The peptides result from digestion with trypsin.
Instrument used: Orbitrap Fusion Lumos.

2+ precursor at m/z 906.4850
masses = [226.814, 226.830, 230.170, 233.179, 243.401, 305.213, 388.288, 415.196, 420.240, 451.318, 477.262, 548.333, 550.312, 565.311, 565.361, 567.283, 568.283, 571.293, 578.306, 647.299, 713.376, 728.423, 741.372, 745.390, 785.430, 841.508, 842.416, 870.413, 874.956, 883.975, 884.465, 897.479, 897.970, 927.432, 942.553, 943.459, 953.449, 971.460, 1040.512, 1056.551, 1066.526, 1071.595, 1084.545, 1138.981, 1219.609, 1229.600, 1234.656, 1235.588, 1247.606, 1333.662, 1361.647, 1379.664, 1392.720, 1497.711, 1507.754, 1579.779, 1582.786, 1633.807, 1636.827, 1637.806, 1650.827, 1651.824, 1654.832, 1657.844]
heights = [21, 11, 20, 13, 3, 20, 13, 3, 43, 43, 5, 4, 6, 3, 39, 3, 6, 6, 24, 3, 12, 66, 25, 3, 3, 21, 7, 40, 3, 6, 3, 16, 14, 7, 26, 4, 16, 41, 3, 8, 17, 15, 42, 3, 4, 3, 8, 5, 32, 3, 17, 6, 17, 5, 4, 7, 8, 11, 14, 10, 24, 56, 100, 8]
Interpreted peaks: 451.318 y1 +K(+304.21), 565.361 y2 +N, 728.423 y3 +Y, 841.508 y4 +I, 942.553 y5 +T, 1071.595 y6 +E, 1234.656 y7 +Y, 1392.720 y9 +GT, 420.240 b1 +(+304.21)-D, 477.262 b2 +G, 578.306 b3 +T, 741.372 b4 +Y, 870.413 b5 +E, 971.460 b6 +T, 1084.545 b7 +I, 1247.606 b8 +Y, 1361.647 b9 +N, 548.333 y2-NH3, 953.449 b6-H2O, 1066.526 b7-H2O, 1229.600 b8-H2O, 550.312 a3, 713.376 a4, 842.416 a5, 943.459 a6, 1056.551 a7, 1219.609 a8, 1333.662 a9, 897.479 precursor-H2O++, 897.970 precursor-NH3++, 305.213 tag ion
Best hit: (+304.21)-DGTYETIYNK(+304.21)
Confidence: confident
Mass error: -2.4 ppm
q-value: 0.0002
Order taken from the database: none